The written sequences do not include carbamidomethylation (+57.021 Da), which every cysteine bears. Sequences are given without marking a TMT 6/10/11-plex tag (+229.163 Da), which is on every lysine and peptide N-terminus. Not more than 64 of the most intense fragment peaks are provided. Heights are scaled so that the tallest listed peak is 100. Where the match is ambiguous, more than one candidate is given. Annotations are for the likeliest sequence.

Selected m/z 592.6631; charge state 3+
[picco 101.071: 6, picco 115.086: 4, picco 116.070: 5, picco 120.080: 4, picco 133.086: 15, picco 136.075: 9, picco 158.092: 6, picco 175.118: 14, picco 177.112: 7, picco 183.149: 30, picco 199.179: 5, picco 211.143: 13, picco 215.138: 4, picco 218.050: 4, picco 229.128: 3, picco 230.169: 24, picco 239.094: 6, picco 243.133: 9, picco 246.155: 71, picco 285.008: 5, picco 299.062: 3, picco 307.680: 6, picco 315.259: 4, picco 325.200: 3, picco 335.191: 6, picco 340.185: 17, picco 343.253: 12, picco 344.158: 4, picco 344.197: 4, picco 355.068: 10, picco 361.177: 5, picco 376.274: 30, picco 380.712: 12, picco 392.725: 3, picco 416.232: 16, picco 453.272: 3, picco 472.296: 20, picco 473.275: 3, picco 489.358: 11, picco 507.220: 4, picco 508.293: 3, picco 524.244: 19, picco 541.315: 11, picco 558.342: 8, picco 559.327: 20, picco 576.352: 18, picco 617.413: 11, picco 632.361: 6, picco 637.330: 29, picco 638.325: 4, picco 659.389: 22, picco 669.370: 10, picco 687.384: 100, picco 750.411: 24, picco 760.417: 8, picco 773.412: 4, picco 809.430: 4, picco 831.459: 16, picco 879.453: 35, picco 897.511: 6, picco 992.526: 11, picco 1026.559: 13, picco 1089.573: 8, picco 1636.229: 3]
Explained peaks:
175.118  y1 +R
246.155  y2 +A
361.177  y3 +D
524.244  y4 +Y
637.330  y5 +I
750.411  y6 +I
879.453  y7 +E
992.526  y8 +L
343.253  b1 +I
472.296  b2 +E
559.327  b3 +S
687.384  b4 +Q
897.511  b6 +PL
1026.559  b7 +E
158.092  y1-NH3
229.128  y2-NH3
344.158  y3-NH3
507.220  y4-NH3
541.315  b3-H2O
669.370  b4-H2O
315.259  a1
659.389  a4
183.149  int. PL-CO
211.143  int. PL
215.138  int. LE-CO
243.133  int. LE
340.185  int. PLE
453.272  int. PLEI
101.071  immonium Q
136.075  immonium Y
230.169  intact tag
Interpretation: IESQPLEIIYDAR (99%)
Error: +0.4 ppm
Explained intensity: 69%
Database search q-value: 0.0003
Protein: Vacuolar protein sorting 13 homolog A (VPS13A, A0A8V0YYF0)
Measured neutral mass: 1774.967 Da

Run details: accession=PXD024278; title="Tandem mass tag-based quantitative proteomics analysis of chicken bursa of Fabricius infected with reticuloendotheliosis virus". Origin (species): Gallus gallus. Bursa ground in liquid nitrogen, TCA/acetone precipitation, SDS lysis, trypsin digestion, TMT labelling and pooling, high-pH reversed-phase fractionation into 6 fractions; nanoLC (EASY-nLC 1000) Q Exactive Plus DDA. Conditions of this sample: strain: specific-pathogen-free chicken; material: bursa of Fabricius; fraction: 8. Protease for the digest: trypsin. Which instrument and fragmentation? Q Exactive Plus and HCD.